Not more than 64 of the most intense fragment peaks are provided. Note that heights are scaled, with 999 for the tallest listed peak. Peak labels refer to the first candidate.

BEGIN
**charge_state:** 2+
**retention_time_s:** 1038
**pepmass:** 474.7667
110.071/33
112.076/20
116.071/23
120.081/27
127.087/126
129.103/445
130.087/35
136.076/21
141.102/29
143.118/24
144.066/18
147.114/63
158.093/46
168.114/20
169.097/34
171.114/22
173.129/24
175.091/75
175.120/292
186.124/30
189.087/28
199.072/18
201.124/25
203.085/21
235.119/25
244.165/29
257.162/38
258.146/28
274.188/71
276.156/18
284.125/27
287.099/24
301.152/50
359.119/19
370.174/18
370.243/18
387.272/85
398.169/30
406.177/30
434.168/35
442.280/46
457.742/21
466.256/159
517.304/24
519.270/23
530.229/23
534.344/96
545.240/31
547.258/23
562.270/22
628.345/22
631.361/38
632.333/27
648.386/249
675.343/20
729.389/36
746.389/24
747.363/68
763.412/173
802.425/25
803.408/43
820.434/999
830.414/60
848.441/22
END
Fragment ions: {"175.120": "y(1)", "274.188": "y(2)", "387.272": "y(3)", "534.344": "y(4)", "648.386": "y(5)", "763.412": "y(6)", "820.434": "y(7)", "186.124": "b(2)", "301.152": "b(3)", "562.270": "b(5)", "675.343": "b(6)", "158.093": "y(1)-NH3", "257.162": "y(2)-NH3", "370.243": "y(3)-NH3", "631.361": "y(5)-NH3", "746.389": "y(6)-NH3", "802.425": "y(7)-H2O", "803.408": "y(7)-NH3", "168.114": "b(2)-H2O", "169.097": "b(2)-NH3", "284.125": "b(3)-NH3", "398.169": "b(4)-NH3", "545.240": "b(5)-NH3", "466.256": "precursor-NH3++", "287.099": "internal GDN", "434.168": "internal GDNF", "120.081": "imm F"}
Peptide candidates:
  KGDNFLVR | secure
Elemental formula: C42H69N13O12
Explained intensity: 63%
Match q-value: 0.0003
Precursor neutral mass: 947.519 Da

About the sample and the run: Protein cleavage by trypsin. The spectra were recorded with HCD fragmentation.